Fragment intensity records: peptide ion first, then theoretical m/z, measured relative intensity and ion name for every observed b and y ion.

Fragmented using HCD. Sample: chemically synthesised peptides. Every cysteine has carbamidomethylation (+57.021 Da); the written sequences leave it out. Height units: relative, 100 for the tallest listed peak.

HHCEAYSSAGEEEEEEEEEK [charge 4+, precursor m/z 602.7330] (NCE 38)
(635.235 | 100) b5
(318.121 | 56) b5 2+
(792.326 | 56) y6
(798.299 | 56) b6
(147.113 | 55) y1
(275.125 | 53) b2
(663.283 | 51) y5
(399.653 | 43) b6 2+
(921.368 | 43) y7
(534.241 | 42) y4
(276.155 | 38) y2
(405.198 | 32) y3
(443.169 | 31) b7 2+
(564.198 | 26) b4
(282.603 | 24) b4 2+
(550.714 | 22) b10 2+
(1050.411 | 21) y8
(1100.421 | 19) b10
(435.156 | 18) b3
(885.331 | 16) b7
(1043.400 | 16) b9
(486.685 | 8) b8 2+
(972.363 | 8) b8
(615.236 | 6) b11 2+

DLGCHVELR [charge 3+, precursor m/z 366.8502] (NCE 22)
(435.716 | 100) y7 2+
(492.258 | 16) y8 2+
(327.190 | 15) y5 2+
(407.205 | 8) y6 2+
(653.373 | 7) y5
(516.314 | 6) y4
(229.118 | 5) b2
(288.203 | 5) y2
(417.246 | 5) y3
(583.229 | 3) b5
(175.119 | 2) y1

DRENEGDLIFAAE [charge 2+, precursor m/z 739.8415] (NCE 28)
(1042.480 | 100) b9
(929.396 | 58) b8
(219.098 | 52) y2
(148.060 | 36) y1
(521.744 | 36) b9 2+
(1189.548 | 31) b10
(595.278 | 26) b10 2+
(816.312 | 25) b7
(1260.585 | 25) b11
(437.203 | 22) y4
(465.202 | 19) b8 2+
(290.135 | 16) y3
(630.796 | 11) b11 2+
(408.660 | 5) b7 2+
(1331.623 | 5) b12
(515.221 | 3) b4
(550.287 | 2) y5
(644.263 | 2) b5
(701.285 | 2) b6
(401.178 | 1) b3

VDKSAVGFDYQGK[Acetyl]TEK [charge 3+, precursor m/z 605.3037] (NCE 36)
(604.330 | 100) y5
(377.203 | 34) y3
(732.389 | 28) y6
(895.452 | 27) y7
(919.452 | 24) b9
(147.113 | 20) y1
(1010.479 | 20) y8
(600.335 | 19) b6
(501.267 | 18) b5
(657.357 | 11) b7
(343.198 | 10) b3
(276.155 | 9) y2
(329.182 | 9) b7 2+
(547.309 | 9) y4
(430.230 | 4) b4
(804.425 | 3) b8
(1214.569 | 3) y10
(215.103 | 2) b2

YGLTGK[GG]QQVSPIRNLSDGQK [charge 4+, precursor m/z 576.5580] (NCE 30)
(607.828 | 100) y11 2+
(657.362 | 95) y12 2+
(564.312 | 45) y10 2+
(721.392 | 35) y13 2+
(221.092 | 27) b2
(785.421 | 25) y14 2+
(332.193 | 20) y3
(714.054 | 18) y19 3+
(658.013 | 16) b17 3+
(695.047 | 14) y18 3+
(623.669 | 12) y16 3+
(147.113 | 9) y1
(334.176 | 9) b3
(604.662 | 9) y15 3+
(935.000 | 9) y16 2+
(435.224 | 8) b4
(619.671 | 7) b16 3+
(495.754 | 6) b8 2+
(734.383 | 6) b6
(431.725 | 5) b7 2+
(534.252 | 5) y5
(862.442 | 5) b7
(985.524 | 5) y17 2+
(990.500 | 4) b8
(376.544 | 3) y10 3+
(986.516 | 3) b17 2+
(367.695 | 2) b6 2+
(405.554 | 2) y11 3+
(447.220 | 2) y4
(492.245 | 2) b5
(515.786 | 2) y9 2+
(545.288 | 2) b9 2+
(761.379 | 2) y7
(906.490 | 2) y15 2+
(459.244 | 1) y8 2+
(1214.649 | 1) y11

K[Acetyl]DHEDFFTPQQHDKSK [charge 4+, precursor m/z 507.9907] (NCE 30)
(484.251 | 100) y8 2+
(814.337 | 48) b6
(534.775 | 43) y9 2+
(667.268 | 33) b5
(334.138 | 19) b5 2+
(961.405 | 14) b7
(608.309 | 12) y10 2+
(323.170 | 11) y8 3+
(147.113 | 9) y1
(531.730 | 8) b8 2+
(742.384 | 8) y6
(234.145 | 7) y2
(967.496 | 7) y8
(362.240 | 6) y3
(614.326 | 6) y5
(423.199 | 5) b3
(477.267 | 5) y4
(435.725 | 4) y7 2+
(552.241 | 4) b4
(407.672 | 3) b6 2+
(620.283 | 3) y15 3+
(681.844 | 2) y11 2+
(870.443 | 2) y7
(276.624 | 1) b4 2+
(286.140 | 1) b2
(356.853 | 1) y9 3+
(581.941 | 1) y14 3+
(628.283 | 1) b15 3+